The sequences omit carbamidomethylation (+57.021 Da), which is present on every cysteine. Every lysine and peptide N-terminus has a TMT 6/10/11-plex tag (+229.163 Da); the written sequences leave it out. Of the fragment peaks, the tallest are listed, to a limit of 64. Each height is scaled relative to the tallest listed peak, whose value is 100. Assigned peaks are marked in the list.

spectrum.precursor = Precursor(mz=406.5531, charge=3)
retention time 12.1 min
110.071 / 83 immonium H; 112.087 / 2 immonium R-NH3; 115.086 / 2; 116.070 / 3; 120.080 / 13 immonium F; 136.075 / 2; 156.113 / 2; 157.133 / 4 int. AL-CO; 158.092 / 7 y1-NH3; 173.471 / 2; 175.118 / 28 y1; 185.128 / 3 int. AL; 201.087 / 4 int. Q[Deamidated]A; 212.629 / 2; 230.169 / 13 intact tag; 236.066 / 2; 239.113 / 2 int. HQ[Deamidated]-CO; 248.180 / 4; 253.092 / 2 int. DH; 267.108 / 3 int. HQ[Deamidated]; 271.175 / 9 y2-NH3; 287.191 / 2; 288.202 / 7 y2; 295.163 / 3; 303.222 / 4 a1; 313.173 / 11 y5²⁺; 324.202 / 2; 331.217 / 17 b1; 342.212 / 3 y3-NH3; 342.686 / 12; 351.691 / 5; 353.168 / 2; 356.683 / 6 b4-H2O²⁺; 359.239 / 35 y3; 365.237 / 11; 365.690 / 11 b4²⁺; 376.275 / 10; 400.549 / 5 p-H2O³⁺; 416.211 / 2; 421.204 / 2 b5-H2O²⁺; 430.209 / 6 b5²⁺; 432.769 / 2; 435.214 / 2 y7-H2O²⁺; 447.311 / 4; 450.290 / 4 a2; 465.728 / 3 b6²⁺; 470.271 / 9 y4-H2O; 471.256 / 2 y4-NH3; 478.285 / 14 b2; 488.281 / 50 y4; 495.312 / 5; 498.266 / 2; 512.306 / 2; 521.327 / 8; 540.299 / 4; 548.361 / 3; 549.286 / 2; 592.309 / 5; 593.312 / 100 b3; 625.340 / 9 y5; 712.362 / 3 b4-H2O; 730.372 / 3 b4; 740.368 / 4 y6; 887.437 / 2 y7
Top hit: TFDHQ[Deamidated]ALR
Conf.: confident, 99%
Mods: deamidation on Q5
Elemental formula: C51[13C]4H85N14[15N]O16
Theoretical neutral mass: 1216.6403 Da
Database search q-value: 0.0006
Source protein: quinol--cytochrome-c reductase (CTHT_0059510, G0SES2)
Taxon: Chaetomium thermophilum
Measured neutral mass: 1216.637 Da
Residues whose order the peaks leave open: none

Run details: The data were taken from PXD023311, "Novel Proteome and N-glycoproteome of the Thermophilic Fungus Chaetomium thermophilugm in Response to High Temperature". Biological source: Thermochaetoides thermophila. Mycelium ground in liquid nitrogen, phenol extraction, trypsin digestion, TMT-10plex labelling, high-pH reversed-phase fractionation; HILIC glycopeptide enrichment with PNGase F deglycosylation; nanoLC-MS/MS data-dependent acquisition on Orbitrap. Recorded for this sample: strain: CGMCC 3.17990; material: mycelium; medium: CCM medium; time: 3 days growth; temperature: 30, 50 and 55 °C mixed in one TMT set; fraction: 12. The protease here was trypsin. Measured on Q Exactive Plus (HCD).